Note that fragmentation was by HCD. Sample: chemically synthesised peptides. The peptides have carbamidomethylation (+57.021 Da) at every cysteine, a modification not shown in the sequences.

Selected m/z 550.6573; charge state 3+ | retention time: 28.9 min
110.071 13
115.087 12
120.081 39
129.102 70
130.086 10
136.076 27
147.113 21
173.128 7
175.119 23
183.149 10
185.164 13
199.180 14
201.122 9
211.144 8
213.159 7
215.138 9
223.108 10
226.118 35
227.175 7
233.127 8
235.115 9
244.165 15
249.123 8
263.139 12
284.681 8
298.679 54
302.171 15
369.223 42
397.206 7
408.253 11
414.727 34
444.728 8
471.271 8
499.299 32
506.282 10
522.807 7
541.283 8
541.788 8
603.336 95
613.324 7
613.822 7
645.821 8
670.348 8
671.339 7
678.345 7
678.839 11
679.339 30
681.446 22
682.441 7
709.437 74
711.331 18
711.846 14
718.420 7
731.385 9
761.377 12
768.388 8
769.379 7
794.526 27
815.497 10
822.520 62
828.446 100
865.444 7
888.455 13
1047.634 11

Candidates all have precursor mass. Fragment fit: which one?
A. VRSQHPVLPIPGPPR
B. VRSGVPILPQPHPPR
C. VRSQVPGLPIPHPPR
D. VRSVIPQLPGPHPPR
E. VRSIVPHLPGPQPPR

(B)

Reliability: 0.99
Annotated peaks:
- y1 +R, 175.119
- y3 +PP, 369.223
- y4 +H, 506.282
- y5 +P, 603.336
- y5++, 302.171
- y7 +PQ, 828.446
- y7++, 414.727
- y8++ +L, 471.271
- b5, 499.299
- b6++ +P, 298.679
- b7 +I, 709.437
- b8 +L, 822.520
- b10 +PQ, 1047.634
- b2-NH3++, 120.081
- a8, 794.526
- int(PI-CO), 183.149
- int(IL-CO), 199.180
- int(PI), 211.144
- int(PQ), 226.118
- int(IL), 227.175
- imm H, 110.071